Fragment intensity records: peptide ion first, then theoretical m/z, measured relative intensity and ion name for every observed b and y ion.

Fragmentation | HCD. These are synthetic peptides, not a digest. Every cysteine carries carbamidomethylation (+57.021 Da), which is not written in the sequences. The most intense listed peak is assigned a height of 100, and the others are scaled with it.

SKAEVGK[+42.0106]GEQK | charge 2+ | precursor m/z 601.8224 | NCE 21
147.113 10 y1
216.134 56 b2
258.145 3 b5++
275.171 17 y2
287.171 13 b3
416.214 22 b4
461.235 17 y4
515.282 32 b5
528.770 2 b10++
558.306 9 y10++
572.304 3 b6
688.362 53 y6
742.409 14 b7
787.431 38 y7
916.473 30 y8
928.473 21 b9
987.511 100 y9
1056.532 12 b10

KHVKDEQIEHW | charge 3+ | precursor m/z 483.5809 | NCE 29
205.097 21 y1
266.161 6 b2
304.679 2 b5++
342.156 18 y2
365.230 6 b3
369.201 5 b6++
433.230 4 b7++
471.199 10 y3
489.772 3 b8++
493.325 1 b4
542.757 9 y8++
554.293 6 b9++
584.283 14 y4
592.291 31 y9++
608.352 1 b5
622.823 26 b10++
660.820 100 y10++
712.341 4 y5
841.384 3 y6
865.453 1 b7
956.411 7 y7
978.537 1 b8
1084.506 9 y8
1107.579 5 b9
1183.574 2 y9

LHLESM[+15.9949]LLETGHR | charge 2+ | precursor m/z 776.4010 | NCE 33
175.119 15 y1
251.150 100 b2
312.178 2 y2
364.234 32 b3
369.199 5 y3
470.247 14 y4
493.277 8 b4
580.309 3 b5
599.290 9 y5
651.330 2 y11++
712.374 11 y6
719.859 15 y12++
825.458 9 y7
840.428 3 b7
953.512 2 b8
972.493 3 y8
1059.525 9 y9
1082.555 3 b9
1188.568 14 y10
1301.652 20 y11

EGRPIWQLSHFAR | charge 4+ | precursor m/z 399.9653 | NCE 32
175.119 33 y1
246.156 33 y2
265.645 71 y4++
309.161 50 y5++
343.172 23 b3
365.703 24 y6++
393.224 100 y3
429.733 8 y7++
489.937 3 y12+++
522.772 8 y8++
530.283 47 y4
553.309 14 b5
617.315 97 y5
730.399 41 y6
739.389 5 b6
858.458 11 y7

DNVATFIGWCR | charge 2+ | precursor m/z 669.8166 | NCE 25
175.119 5 y1
230.077 100 b2
329.146 59 b3
335.150 13 y2
400.183 21 b4
470.229 1 y7++
501.230 12 b5
521.229 13 y3
555.282 2 y9++
578.250 81 y4
648.299 8 b6
691.334 47 y5
761.383 5 b7
818.404 1 b8
838.403 49 y6
939.451 77 y7
1010.488 86 y8
1109.556 9 y9

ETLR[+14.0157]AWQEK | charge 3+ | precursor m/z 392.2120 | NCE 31
147.113 46 y1
231.098 3 b2
276.155 28 y2
386.211 55 b6++
404.214 19 y3
416.227 100 y6++
472.769 68 y7++
514.298 5 b4
523.293 23 y8++
590.293 23 y4
661.330 20 y5
771.415 4 b6
899.473 5 b7